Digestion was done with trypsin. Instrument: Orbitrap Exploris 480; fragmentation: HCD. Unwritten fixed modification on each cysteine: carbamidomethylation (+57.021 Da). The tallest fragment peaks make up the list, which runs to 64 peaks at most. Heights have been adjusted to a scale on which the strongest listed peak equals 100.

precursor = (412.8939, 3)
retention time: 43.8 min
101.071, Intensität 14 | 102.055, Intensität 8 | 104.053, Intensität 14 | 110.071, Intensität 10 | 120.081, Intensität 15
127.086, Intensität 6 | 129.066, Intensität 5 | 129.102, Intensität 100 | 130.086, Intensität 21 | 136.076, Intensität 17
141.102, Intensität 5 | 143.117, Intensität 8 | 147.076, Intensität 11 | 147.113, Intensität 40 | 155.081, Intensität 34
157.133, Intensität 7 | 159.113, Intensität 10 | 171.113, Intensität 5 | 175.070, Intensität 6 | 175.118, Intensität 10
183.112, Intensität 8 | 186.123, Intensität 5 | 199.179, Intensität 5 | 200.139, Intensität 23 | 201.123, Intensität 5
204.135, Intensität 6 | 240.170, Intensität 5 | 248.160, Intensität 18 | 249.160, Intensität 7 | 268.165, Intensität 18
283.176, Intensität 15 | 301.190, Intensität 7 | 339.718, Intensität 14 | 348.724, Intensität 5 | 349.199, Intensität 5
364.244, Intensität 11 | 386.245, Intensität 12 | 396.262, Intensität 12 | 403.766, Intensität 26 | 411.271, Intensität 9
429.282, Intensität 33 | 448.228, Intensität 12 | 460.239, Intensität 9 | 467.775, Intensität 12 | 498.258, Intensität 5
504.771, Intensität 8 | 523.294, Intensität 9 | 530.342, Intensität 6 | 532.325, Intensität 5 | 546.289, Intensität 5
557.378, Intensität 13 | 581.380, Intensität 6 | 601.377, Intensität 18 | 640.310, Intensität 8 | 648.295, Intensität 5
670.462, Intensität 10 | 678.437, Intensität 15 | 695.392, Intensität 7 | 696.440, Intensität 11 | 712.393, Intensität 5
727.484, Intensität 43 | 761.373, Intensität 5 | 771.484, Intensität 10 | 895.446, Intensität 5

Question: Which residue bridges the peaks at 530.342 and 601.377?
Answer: The separation is 71.035, consistent with alanine (A) at residue mass 71.037.

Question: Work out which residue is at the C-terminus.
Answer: Residue: arginine (R).

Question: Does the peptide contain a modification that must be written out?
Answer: Negative.

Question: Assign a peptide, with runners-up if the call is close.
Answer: SSQYGIANLKR, firm, 99%

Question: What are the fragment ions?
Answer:
y1	175.12
y4	530.34
y5	601.38
y5 2+	301.19
y7	771.48
y7 2+	386.25
y8 2+	467.78
b2	175.07
y3-NH3 2+	200.14
y9-NH3 2+	523.29
a2	147.08
imm. Q	101.07
imm. Y	136.08